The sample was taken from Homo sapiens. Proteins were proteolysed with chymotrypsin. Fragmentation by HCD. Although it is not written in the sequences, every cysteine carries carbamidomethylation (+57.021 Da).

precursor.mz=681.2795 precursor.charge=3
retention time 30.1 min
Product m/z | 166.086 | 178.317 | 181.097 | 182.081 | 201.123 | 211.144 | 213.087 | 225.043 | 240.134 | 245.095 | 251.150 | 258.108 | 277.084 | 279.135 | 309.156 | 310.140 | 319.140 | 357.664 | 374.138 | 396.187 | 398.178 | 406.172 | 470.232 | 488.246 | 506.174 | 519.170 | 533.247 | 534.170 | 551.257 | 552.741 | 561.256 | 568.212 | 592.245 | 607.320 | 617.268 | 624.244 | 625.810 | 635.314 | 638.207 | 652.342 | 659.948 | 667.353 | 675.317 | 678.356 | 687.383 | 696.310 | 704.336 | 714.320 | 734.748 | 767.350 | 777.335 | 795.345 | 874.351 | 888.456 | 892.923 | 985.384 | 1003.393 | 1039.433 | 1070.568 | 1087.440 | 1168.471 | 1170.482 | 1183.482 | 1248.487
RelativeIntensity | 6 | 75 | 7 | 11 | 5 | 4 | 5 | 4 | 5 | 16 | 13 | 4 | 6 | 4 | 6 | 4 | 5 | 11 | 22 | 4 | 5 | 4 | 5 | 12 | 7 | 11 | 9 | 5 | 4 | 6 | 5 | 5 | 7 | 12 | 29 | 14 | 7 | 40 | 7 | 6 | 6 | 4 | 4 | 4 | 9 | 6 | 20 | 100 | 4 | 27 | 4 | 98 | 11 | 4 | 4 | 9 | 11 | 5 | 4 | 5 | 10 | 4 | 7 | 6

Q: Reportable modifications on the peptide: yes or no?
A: Yes, this peptide carries oxidation on M8.

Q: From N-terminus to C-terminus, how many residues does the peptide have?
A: Peptide length = 16 residues.

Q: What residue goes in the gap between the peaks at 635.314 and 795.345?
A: The match is cysteine (C) with carbamidomethylation: gap 160.031, residue mass 160.031.

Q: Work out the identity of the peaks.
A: {"182.081": "y1 +Y", "319.140": "y2 +H", "406.172": "y3 +S", "617.268": "y5 +PN", "714.320": "y6 +P", "357.664": "y6²⁺", "874.351": "y7 +C", "1003.393": "y8 +E", "624.244": "y10²⁺ +PM[Oxidation]", "488.246": "b4", "635.314": "b5 +F", "795.345": "b6 +C", "398.178": "b6²⁺", "1039.433": "b8 +PM[Oxidation]", "1168.471": "b9 +E", "696.310": "y6-H2O", "985.384": "y8-H2O", "1183.482": "y10-CH4SO", "592.245": "y10-CH4SO²⁺", "470.232": "b4-H2O", "309.156": "b5-H2O²⁺", "777.335": "b6-H2O", "607.320": "a5", "767.350": "a6", "659.948": "prec-CH4SO³⁺", "245.095": "int PM[Oxidation]", "277.084": "int M[Oxidation]E", "374.138": "int PM[Oxidation]E", "396.187": "int PPNS", "533.247": "int PPNSH", "534.170": "int CPM[Oxidation]E"}

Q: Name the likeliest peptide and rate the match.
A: RTETFCPM[Oxidation]ECPPNSHY
Est. probability: 99%